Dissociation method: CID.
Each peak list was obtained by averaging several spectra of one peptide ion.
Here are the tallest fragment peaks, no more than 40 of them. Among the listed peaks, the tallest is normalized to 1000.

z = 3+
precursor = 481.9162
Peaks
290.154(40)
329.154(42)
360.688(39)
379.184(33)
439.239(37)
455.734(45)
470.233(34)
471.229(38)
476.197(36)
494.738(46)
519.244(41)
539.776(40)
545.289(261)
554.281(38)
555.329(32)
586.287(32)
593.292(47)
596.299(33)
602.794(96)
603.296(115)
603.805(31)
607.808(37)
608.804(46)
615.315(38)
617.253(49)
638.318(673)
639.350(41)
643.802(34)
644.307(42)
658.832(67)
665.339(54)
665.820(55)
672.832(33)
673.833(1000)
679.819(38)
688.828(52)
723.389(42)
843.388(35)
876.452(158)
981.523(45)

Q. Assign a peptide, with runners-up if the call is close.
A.
1. PAADGRPSVGPTYR [99%]

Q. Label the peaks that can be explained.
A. 329.15 [internal DGR], 439.24 [y3], 494.74 [b11-NH3²⁺], 519.24 [y4-NH3], 545.29 [y10²⁺], 593.29 [y5], 602.79 [y11²⁺], 603.30 [y11²⁺ iso1], 603.81 [y11²⁺ iso2], 638.32 [y12²⁺], 665.34 [b7], 673.83 [y13²⁺], 876.45 [y8]

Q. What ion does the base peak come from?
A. The peak at m/z 673.833 comes from y13²⁺, that is, the last 13 residues (AADGRPSVGPTYR), charge 2+.

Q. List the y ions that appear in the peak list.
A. y3, y5, y8, y10, y11, y12 and y13.

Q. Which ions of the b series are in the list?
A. b7.

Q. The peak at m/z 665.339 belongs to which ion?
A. m/z 665.339: b7, the first 7 residues (PAADGRP), charge 1+.